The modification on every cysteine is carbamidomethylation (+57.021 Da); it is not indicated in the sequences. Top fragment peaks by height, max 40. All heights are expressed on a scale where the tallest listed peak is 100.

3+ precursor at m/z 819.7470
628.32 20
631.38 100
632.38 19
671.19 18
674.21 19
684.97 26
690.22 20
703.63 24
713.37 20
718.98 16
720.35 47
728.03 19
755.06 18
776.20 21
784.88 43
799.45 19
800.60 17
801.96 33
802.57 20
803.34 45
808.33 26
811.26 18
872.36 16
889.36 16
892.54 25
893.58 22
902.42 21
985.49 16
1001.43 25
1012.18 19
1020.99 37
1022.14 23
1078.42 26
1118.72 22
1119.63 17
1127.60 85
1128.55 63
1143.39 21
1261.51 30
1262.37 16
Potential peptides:
1) VVVGEDLREEELAENTWANVGK - 0.90
Modifications: none | Formula: C106H169N29O38 | Matched intensity: 40% | Cleavages seen: 9 of 21 | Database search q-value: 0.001 | Precursor neutral mass: 2456.219 Da | Residues whose order the peaks leave open: V1-E11, N15-T16, G21-K22
Peak identities:
674.21 y6
889.36 y8
628.32 b11^2+
684.97 b12^2+
720.35 b13^2+
784.88 b14^2+
892.54 b16^2+
985.49 b17^2+
1020.99 b18^2+
1078.42 b19^2+
1127.60 b20^2+
872.36 y8-NH3
1001.43 y9-NH3
1012.18 b18-H2O^2+
1118.72 b20-H2O^2+

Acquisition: The peptides come from proteins digested with trypsin. Method used for fragmentation: CID. Fragment m/z values are accurate only to about 0.5.